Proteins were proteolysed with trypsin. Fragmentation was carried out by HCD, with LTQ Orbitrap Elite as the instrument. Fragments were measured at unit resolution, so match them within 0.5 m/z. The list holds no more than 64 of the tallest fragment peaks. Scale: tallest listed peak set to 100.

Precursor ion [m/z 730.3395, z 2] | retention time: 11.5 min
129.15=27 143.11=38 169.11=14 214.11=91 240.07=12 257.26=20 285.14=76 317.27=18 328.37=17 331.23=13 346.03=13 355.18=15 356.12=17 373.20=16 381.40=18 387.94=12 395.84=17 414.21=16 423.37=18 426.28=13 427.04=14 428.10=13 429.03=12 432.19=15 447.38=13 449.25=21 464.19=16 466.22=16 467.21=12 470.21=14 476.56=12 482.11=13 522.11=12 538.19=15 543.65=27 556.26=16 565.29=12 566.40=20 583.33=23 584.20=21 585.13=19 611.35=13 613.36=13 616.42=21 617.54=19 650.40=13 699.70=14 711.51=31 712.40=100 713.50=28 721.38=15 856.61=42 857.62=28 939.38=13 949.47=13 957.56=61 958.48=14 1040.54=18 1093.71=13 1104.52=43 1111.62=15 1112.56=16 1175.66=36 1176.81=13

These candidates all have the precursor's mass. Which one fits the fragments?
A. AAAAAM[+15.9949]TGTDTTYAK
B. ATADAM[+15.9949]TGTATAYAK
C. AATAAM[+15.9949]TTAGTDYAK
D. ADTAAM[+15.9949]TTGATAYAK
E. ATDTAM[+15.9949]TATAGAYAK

A = AAAAAM[+15.9949]TGTDTTYAK. Series b and y, matched ions: 12 for A, 1 for B, 4 for C, 1 for D and 2 for E.

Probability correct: 0.99
Ion assignments:
ion	m/z
y1-H2O	129.15
b2	143.11
b3	214.11
a4	257.26
b4	285.14
b5	356.12
y5-H2O	565.29
y5	583.33
p-H2O^2+	721.38
y8	856.61
y8 M+1	857.62
y9	957.56
y9 M+1	958.48
y10	1104.52
y11	1175.66
y11 M+1	1176.81